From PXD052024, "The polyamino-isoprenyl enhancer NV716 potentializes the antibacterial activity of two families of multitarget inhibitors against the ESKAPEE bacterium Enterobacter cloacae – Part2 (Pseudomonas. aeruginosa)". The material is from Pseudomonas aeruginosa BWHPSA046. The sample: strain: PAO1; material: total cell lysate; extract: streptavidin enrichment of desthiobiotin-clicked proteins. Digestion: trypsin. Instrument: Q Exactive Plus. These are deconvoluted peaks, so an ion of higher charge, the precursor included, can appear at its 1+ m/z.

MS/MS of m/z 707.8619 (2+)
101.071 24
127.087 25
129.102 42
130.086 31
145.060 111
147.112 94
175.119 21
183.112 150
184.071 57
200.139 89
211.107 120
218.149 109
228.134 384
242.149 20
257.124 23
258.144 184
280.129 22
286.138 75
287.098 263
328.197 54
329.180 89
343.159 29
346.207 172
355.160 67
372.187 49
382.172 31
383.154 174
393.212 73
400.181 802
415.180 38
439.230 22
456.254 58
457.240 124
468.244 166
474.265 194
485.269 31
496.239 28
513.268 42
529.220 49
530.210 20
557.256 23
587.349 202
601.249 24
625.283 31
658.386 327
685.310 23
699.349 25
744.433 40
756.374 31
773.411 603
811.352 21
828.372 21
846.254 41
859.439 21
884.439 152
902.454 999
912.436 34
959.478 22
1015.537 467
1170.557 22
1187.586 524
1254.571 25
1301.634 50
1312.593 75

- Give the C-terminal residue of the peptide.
  K, that is, lysine.

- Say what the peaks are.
  y1	147.112
y2	218.149
y3	346.207
y4	474.265
y5	587.349
y6	658.386
y7	773.411
y8	902.454
y9	1015.537
y10	1187.586
y11	1301.634
b2	228.134
b3	400.181
b4	513.268
b7	828.372
y1-H2O	129.102
y1-NH3	130.086
y3-H2O	328.197
y3-NH3	329.180
y4-H2O	456.254
y4-NH3	457.240
y8-H2O	884.439
y10-NH3	1170.557
b2-NH3	211.107
b3-H2O	382.172
b3-NH3	383.154
b4-NH3	496.239
b5-NH3	625.283
a2	200.139
a3	372.187
a4	485.269
precursor-NH3 2+	699.349
internal LQ	242.149
internal QQ	257.124
internal D[+57.0215]L-CO	258.144
internal D[+57.0215]L	286.138
internal ND[+57.0215]	287.098
internal D[+57.0215]LE	415.180
internal ND[+57.0215]LE	529.220
internal D[+57.0215]LED	530.210
Q immonium	101.071

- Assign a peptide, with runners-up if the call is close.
  LND[+57.0215]LEDALQQAK
Confidence in the match: probable